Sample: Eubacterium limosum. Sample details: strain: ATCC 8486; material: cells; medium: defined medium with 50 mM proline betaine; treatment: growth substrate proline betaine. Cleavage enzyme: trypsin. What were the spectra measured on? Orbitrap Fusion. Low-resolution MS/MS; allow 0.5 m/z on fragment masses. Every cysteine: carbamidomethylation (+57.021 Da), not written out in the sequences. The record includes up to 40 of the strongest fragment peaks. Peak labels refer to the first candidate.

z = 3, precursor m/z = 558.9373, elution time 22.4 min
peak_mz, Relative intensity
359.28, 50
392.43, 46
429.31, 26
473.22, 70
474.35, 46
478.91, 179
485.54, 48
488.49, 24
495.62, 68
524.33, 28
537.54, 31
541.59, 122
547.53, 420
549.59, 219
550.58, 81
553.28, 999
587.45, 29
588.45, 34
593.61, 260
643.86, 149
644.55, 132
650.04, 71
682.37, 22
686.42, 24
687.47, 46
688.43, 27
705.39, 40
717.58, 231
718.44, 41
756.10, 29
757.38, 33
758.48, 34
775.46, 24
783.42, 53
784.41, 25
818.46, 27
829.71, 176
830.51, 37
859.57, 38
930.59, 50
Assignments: 359.28 [y3], 392.43 [y7^2], 478.91 [y13^3], 553.28 [y5], 593.61 [y11^2], 643.86 [y12^2], 682.37 [y6], 717.58 [y13^2], 783.42 [y7], 784.41 [y7+i]
Top candidate: QLFTSESVTEGHPDK - high
PTMs: none
Calculated mass: 1673.7897 Da
Error: +0.2 ppm
Matched intensity: 49%
Cleavages seen: 7 of 14
Source protein: S-adenosylmethionine synthase (metK, A0AAC9QVN8)
Taxon: Eubacterium limosum
Order not shown by the fragments: Q1-L2, S5-V8, G11-H12, P13-K15